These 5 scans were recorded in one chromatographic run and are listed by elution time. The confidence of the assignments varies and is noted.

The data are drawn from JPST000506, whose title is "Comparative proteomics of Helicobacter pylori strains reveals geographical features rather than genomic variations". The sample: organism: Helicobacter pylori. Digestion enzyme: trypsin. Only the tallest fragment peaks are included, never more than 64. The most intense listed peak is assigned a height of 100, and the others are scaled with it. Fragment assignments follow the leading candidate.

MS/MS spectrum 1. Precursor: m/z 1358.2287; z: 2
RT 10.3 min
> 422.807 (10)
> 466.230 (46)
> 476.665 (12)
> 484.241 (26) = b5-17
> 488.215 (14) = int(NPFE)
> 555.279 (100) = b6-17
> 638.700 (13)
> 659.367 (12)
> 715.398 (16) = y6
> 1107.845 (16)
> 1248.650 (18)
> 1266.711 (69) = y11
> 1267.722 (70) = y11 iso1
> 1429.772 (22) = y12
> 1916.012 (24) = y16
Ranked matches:
1. QVSSVALNPFELYPQNLVNLNVQK picked at isotope +1 (0.50)
Neutral mass: 2714.443 Da (M+1 peak)

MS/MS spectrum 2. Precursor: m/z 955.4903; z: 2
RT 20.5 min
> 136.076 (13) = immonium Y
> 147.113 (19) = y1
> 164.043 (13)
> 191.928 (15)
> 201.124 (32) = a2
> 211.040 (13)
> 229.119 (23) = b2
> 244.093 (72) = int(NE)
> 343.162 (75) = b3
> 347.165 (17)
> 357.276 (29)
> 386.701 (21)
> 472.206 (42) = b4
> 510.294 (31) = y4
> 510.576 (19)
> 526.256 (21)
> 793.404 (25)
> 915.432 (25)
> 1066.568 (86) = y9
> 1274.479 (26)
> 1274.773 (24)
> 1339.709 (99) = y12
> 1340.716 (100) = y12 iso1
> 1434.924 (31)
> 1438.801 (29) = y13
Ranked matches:
1. N[+0.9840]LNEVSSVINDTISYLK (0.85)
Modified residues: deamidation on N1 | Monoisotopic mass: 1908.9680 Da | Precursor mass error: -1.0 ppm | Bonds covered: 7 of 16 | Neutral mass: 1908.966 Da

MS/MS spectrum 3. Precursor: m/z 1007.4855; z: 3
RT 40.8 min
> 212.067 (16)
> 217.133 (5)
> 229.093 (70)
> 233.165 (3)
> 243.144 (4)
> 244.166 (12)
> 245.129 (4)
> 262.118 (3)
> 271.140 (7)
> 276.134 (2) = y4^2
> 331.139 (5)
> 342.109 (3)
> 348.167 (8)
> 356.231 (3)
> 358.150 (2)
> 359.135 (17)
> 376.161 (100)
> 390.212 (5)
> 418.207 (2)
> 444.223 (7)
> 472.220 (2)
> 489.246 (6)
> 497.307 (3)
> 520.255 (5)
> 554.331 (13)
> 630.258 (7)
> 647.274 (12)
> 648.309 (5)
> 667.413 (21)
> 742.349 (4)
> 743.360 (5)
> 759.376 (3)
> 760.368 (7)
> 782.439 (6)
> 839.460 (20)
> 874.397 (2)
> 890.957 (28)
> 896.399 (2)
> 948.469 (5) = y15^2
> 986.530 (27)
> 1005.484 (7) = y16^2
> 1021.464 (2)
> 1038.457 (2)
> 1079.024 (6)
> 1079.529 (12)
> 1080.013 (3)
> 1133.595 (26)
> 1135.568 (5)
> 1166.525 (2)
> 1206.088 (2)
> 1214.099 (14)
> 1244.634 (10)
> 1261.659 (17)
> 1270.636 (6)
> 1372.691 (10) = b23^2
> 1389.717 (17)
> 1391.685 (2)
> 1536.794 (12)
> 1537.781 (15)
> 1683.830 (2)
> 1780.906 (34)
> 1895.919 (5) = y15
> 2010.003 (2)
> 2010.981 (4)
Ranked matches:
1. EIQAITKEPNNDEPWIEYGKLM[+15.9949]QEK picked at isotope +1 (0.30)
2. EIQAITKEPN[+0.9840]NDEPWIEYGKLM[+15.9949]QEK (0.15)
3. WRTC[+57.0215]FTADATGHTMLYAVANEALRHK (0.15)
4. EIQ[+0.9840]AITKEPNNDEPWIEYGKLM[+15.9949]QEK (0.15)
Neutral mass: 3019.435 Da (M+1 peak)

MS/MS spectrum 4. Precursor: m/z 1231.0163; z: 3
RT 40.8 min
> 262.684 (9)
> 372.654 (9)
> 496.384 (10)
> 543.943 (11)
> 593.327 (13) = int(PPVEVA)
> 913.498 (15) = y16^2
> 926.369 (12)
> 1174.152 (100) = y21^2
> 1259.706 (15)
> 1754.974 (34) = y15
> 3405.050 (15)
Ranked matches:
1. LLTYN[+0.9840]GDLALVGLPPVEVAPALNVFEFIHLGNRK (0.45)
2. LLTYNGDLALVGLPPVEVAPALNVFEFIHLGNRK picked at isotope +1 (0.15)
A deamidated peptide is hard to tell from a heavier isotope of the unmodified one.
Neutral mass: 3690.027 Da

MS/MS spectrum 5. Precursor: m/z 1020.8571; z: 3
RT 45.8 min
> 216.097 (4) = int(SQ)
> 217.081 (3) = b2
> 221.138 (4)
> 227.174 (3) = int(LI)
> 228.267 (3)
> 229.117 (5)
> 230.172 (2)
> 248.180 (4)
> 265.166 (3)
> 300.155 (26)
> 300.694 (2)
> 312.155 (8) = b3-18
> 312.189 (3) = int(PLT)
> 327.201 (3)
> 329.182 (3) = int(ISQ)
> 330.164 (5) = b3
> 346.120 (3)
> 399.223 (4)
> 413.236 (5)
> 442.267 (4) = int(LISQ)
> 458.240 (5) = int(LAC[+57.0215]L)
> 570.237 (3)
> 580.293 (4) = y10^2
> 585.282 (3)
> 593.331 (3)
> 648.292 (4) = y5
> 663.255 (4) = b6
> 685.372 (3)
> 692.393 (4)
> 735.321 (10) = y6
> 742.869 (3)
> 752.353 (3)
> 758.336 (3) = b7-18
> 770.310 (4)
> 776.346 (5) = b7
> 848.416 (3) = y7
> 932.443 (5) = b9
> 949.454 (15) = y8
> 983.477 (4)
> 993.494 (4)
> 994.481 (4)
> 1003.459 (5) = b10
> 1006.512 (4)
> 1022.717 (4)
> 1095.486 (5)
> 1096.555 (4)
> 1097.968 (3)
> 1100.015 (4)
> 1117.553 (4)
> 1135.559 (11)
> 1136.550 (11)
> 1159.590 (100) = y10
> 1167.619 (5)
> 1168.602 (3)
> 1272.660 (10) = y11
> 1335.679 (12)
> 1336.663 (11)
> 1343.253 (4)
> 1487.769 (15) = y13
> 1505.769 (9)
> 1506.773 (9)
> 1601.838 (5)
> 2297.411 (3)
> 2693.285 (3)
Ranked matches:
1. DTLSDMLGVALAC[+57.0215]LISQIPLTLSAE[+57.0215]SER (0.15)
2. DTLSDMLGVALAC[+57.0215]LISQIPLTISAE[+57.0215]SER (0.15)
3. DTLSDMLGVALAC[+57.0215]LISQIPLTLSAESE[+57.0215]R (0.10)
Neutral mass: 3059.549 Da